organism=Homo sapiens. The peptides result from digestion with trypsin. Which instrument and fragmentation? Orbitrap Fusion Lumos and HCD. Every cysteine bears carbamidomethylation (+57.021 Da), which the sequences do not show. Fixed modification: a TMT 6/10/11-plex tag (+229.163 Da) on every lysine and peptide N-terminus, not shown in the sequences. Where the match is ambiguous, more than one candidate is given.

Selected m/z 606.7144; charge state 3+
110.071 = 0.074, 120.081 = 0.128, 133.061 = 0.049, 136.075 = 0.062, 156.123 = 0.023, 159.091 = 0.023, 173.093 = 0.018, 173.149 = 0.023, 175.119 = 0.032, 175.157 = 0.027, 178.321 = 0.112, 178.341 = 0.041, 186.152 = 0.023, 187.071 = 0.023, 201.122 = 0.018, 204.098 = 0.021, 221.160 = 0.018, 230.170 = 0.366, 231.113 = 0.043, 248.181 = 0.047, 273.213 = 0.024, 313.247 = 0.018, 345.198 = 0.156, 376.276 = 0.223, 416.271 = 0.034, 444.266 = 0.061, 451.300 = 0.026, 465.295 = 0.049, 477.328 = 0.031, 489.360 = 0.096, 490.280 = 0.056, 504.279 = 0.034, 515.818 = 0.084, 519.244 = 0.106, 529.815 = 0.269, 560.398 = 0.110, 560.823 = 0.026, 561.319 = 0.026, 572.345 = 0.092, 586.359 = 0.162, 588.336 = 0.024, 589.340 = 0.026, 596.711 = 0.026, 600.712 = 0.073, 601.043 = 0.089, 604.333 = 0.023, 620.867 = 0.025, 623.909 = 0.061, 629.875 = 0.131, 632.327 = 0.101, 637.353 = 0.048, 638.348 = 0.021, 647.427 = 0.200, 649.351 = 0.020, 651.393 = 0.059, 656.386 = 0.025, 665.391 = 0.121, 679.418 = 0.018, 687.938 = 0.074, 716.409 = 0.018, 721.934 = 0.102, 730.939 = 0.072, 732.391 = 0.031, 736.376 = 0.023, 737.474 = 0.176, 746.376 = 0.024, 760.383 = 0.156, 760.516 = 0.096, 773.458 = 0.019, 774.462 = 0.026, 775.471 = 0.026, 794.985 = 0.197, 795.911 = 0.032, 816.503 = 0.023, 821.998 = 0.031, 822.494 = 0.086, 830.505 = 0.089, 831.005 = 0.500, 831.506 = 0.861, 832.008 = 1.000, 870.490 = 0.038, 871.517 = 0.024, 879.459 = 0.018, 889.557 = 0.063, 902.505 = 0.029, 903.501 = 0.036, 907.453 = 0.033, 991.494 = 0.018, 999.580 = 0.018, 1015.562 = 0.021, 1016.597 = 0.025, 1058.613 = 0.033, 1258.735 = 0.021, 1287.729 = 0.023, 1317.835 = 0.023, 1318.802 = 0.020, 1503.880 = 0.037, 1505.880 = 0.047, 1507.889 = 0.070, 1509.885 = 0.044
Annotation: y1 +K 376.276 | y2 +L 489.360 | y3 +A 560.398 | y4 +S 647.427 | y5 +L 760.516 | y6 +E 889.557 | y7²⁺ +K 623.909 | y8²⁺ +Q 687.938 | y9²⁺ +V 737.474 | b1 +D 345.198 | b2 +V 444.266 | b4²⁺ +QK 465.295 | b5 +E 1058.613 | b5²⁺ 529.815 | b6²⁺ +L 586.359 | b7 +S 1258.735 | b7²⁺ 629.875 | b8²⁺ +A 665.391 | b9²⁺ +L 721.934 | y8-NH3²⁺ 679.418 | b7-H2O²⁺ 620.867 | b8-H2O²⁺ 656.386 | a2 416.271 | p-H2O³⁺ 600.712 | p-NH3³⁺ 601.043 | whole tag 230.170
Plausible peptides:
- DVQKELSALK - 99%
Modifications: only the fixed ones
Molecular formula: C73[13C]12H147N16[15N]3O23
Error: -0.9 ppm
Bonds covered: 9 of 9
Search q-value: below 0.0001
Protein's organism: Homo sapiens